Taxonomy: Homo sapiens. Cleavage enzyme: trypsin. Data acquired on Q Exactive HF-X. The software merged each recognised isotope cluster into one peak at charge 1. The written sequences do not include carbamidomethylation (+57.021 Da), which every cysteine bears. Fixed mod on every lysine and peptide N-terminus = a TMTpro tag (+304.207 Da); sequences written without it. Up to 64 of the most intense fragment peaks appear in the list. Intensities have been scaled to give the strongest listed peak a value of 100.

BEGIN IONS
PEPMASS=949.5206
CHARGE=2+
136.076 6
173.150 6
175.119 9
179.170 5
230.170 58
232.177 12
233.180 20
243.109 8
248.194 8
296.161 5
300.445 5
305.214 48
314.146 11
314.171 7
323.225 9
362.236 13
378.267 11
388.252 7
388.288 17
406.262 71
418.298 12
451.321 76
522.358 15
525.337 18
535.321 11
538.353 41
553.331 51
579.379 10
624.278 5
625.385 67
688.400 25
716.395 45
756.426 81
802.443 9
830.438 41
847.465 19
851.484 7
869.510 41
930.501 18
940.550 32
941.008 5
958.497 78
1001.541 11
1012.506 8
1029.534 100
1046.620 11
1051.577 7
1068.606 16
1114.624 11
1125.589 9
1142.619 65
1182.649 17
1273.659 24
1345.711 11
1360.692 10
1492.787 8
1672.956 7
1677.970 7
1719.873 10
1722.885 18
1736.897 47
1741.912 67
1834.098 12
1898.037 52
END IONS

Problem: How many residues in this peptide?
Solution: It has 11 residues.

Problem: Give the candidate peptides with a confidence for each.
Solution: TFYNQAIMSSK (high, 99%)

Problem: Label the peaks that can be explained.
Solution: 136.076 (Imm-Y), 243.109 (internal NQ), 305.214 (tag ion), 314.146 (internal NQA), 378.267 (a1), 406.262 (b1), 451.321 (y1), 525.337 (a2), 535.321 (b2-H2O), 538.353 (y2), 553.331 (b2), 625.385 (y3), 688.400 (a3), 716.395 (b3), 756.426 (y4), 802.443 (a4), 830.438 (b4), 869.510 (y5), 930.501 (a5), 940.550 (y6), 941.008 (parent-NH3++), 958.497 (b5), 1001.541 (a6), 1012.506 (b6-NH3), 1029.534 (b6), 1051.577 (y7-NH3), 1068.606 (y7), 1114.624 (a7), 1125.589 (b7-NH3), 1142.619 (b7), 1182.649 (y8), 1273.659 (b8), 1345.711 (y9), 1360.692 (b9), 1492.787 (y10), 1898.037 (parent)

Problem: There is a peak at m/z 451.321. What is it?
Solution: Identity of m/z 451.321: y1 - the last residue (K), charge 1+.

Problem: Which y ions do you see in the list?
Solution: y1, y2, y3, y4, y5, y6, y7, y8, y9 and y10.